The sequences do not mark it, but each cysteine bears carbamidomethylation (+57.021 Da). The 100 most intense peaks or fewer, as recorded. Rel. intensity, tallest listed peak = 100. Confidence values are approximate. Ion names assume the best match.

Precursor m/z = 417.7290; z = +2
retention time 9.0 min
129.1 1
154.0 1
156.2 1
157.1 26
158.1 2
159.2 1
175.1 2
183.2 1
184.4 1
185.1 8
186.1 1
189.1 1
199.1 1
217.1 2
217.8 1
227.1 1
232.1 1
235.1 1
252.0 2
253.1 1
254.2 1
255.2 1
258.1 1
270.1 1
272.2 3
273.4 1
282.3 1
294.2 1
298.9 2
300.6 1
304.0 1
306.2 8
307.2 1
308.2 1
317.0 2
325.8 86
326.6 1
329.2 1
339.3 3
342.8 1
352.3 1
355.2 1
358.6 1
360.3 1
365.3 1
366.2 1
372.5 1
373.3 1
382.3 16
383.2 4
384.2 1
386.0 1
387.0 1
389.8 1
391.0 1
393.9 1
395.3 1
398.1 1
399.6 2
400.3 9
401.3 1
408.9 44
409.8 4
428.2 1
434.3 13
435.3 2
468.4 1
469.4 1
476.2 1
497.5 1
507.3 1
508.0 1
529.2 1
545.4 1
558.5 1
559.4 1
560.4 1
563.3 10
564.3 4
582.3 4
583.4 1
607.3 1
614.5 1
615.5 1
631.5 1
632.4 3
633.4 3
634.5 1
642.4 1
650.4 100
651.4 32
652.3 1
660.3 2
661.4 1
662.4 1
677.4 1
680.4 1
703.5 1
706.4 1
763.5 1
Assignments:
| m/z | ion |
|---|---|
| 175.1 | y1 |
| 306.2 | y2 |
| 434.3 | y3 |
| 563.3 | y4 |
| 650.4 | y5 |
| 325.8 | y5 2+ |
| 382.3 | y6 2+ |
| 185.1 | b2 |
| 272.2 | b3 |
| 660.3 | b6 |
| 633.4 | y5-NH3 |
| 157.1 | a2 or y1-H2O |
| 408.9 | parent-H2O 2+ |
| 435.3 | y3 isotope |
| 564.3 | y4 isotope |
| 634.5 | y5-NH3 isotope |
| 651.4 | y5 isotope |
| 661.4 | b6 isotope |
Assignment: AISEKMR
Probability correct: 99%
Mods: none
Chemical formula: C34H63N11O11S
Calculated mass: 833.4429 Da
Mass error: +0.6 ppm
Cleavages seen: 6 of 6
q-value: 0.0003
Organism: Bacillus subtilis
Stretches of unproven order: none

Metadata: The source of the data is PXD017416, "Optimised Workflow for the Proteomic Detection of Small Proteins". The origin of the sample is Bacillus subtilis subsp. subtilis str. 168. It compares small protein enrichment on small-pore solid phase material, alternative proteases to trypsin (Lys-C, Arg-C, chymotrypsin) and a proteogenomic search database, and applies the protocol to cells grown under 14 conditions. Sample details: strain: 168 trp+; material: cells (intracellular proteins); extract: Arg-C digest; method: LTQ Orbitrap Elite, CID. Digestion of the proteins employed trypsin. Frag. method: CID. Fragment m/z values are accurate only to about 0.5.